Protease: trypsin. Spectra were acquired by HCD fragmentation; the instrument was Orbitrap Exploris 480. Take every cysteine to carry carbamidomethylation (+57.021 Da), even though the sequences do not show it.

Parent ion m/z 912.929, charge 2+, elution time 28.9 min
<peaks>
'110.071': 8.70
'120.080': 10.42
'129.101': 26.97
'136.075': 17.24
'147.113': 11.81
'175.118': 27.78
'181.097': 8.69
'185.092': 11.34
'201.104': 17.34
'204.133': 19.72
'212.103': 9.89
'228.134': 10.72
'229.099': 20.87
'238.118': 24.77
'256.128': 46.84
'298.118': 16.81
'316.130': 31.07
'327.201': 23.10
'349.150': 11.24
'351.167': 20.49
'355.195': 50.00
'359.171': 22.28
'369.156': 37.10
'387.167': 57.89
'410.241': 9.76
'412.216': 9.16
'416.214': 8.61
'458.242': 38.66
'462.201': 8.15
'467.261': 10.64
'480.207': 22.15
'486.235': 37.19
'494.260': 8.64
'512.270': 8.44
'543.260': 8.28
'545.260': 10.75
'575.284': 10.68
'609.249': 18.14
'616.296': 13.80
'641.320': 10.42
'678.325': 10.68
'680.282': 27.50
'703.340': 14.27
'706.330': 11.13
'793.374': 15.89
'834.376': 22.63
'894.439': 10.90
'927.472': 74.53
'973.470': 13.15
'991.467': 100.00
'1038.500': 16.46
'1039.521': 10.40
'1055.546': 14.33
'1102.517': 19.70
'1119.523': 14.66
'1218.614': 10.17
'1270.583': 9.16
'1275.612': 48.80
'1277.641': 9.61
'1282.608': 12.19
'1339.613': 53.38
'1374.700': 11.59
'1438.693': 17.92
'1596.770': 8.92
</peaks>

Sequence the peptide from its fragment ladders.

Precursor: m/z 912.929; charge: 2+; neutral mass: 1823.843 Da.

From the C-terminus, the y series, with water plus one proton (19.018) as its origin:
y1 147.113: +128.095 = K
y2 204.133: +57.020 = G
y3 351.167: +147.034 = M(+15.99)
y4 480.207: +129.040 = E
y5 609.249: +129.042 = E
y6 680.282: +71.033 = A
y7 793.374: +113.092 = L/I
y8 894.439: +101.065 = T
y? 1282.608: +388.169 = an unread stretch
y? 1339.613: +57.005 = G
y? 1438.693: +99.080 = V
y? 1596.770: +158.077 = a mass that would fit A + S, or G + T
Delta mass, final y ion to intact peptide (MH+): 228.08 = a mass that would fit M + P, or N + N

b ladder, starting at 1.007 for a proton, read from the N-terminus:
b2 229.099: +228.092 = a mass that would fit D + L/I, or E + V, or M + P, or N + N
b3 316.130: +87.031 = S
b4 387.167: +71.037 = A
b5 486.235: +99.068 = V
b6 543.260: +57.025 = G
b7 706.330: +163.070 = Y
b8 834.376: +128.046 = Q

Across the two ladders, b 834.376 to the complement of y 894.439: 97.04 = P

What the steps support is {228.092}SAVGYQPTLAEEM(+15.99)GK; they leave the rest open. L stands for leucine or isoleucine, which have the same mass.

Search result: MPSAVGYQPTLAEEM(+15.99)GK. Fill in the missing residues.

MP weighs 228.093, for the gap of 228.092.
Peptide mass: 1823.843 Da (calculated).

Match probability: 99%
Peaks accounted for:
- 147.113: y_1
- 204.133: y_2
- 351.167: y_3
- 480.207: y_4
- 609.249: y_5
- 680.282: y_6
- 793.374: y_7
- 894.439: y_8
- 991.467: y_9
- 1119.523: y_10
- 1282.608: y_11
- 1339.613: y_12
- 1438.693: y_13
- 1596.770: y_15
- 229.099: b_2
- 316.130: b_3
- 387.167: b_4
- 486.235: b_5
- 543.260: b_6
- 706.330: b_7
- 834.376: b_8
- 129.101: y_1-H2O
- 416.214: y_4-CH4SO
- 462.201: y_4-H2O
- 927.472: y_9-CH4SO
- 973.470: y_9-H2O
- 1102.517: y_10-NH3
- 1275.612: y_12-CH4SO
- 298.118: b_3-H2O
- 369.156: b_4-H2O
- 201.104: a_2
- 359.171: a_4
- 458.242: a_5
- 678.325: a_7
- 185.092: int. PS
- 228.134: int. AVG
- 238.118: int. PSA-H2O
- 256.128: int. PSA
- 349.150: int. GYQ
- 355.195: int. PSAV
- 412.216: int. PSAVG
- 512.270: int. PTLAE
- 136.075: imm Y